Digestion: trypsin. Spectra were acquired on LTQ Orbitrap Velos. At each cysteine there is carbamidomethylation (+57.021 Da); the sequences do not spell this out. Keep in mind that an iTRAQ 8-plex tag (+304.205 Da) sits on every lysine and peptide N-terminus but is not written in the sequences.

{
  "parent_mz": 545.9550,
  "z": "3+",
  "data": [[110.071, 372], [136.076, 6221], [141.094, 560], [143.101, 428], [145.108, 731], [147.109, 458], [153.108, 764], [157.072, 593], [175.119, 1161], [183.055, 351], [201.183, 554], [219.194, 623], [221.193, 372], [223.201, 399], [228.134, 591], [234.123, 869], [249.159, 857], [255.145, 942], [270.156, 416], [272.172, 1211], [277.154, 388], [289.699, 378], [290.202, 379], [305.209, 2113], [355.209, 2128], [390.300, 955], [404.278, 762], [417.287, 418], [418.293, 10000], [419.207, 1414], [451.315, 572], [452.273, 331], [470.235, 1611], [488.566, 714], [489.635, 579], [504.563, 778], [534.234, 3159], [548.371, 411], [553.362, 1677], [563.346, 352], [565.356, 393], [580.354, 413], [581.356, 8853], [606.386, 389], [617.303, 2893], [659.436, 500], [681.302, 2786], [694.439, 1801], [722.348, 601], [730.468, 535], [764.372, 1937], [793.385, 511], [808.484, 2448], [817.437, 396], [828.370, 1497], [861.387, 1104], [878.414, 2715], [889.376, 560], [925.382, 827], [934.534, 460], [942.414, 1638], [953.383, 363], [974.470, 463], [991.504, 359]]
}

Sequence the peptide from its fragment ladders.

Neutral mass 1634.843 Da (precursor m/z 545.9550, 3+).

Starting from water plus a proton (19.018), the y series reads from the C-terminus:
y1 175.119: +156.101 = R
y2 272.172: +97.053 = P
y3 419.207: +147.035 = M(+15.99)
y4 534.234: +115.027 = D
y5 681.302: +147.068 = F
y6 828.370: +147.068 = F
y7 942.414: +114.044 = N
Difference between MH+ and the last y ion: 693.44 = unidentified residues

b ladder (N-terminus first), start = proton (1.007):
b1 418.293: +417.286 = L/I with the terminal +304.21
b2 581.356: +163.063 = Y
b3 694.439: +113.083 = L/I
b4 808.484: +114.045 = N

Calculated mass 1634.843 Da; matched peptide IYINFFDM[Oxidation]PR. Note that the steps do not separate L from I.

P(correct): 99%
Fragment assignments: 418.293 [b1+]; 581.356 [b2+]; 136.076 [immonium Y]; 534.234 [y4+]; 617.303 [y5-CH4SO+]; 681.302 [y5+]; 878.414 [y7-CH4SO+]; 808.484 [b4+]; 355.209 [y3-CH4SO+]; 764.372 [y6-CH4SO+]; 694.439 [b3+]; 553.362 [a2+]; 942.414 [y7+]; 470.235 [y4-CH4SO+]; 828.370 [y6+]; 419.207 [y3+]; 272.172 [y2+]; 175.119 [y1+]; 390.300 [a1+]; 255.145 [y2-NH3+]; 249.159 [internal YI-CO]; 925.382 [y7-NH3+]; 228.134 [internal IN]; 277.154 [internal YI]; 991.504 [y8-CH4SO+]; 563.346 [b2-H2O+]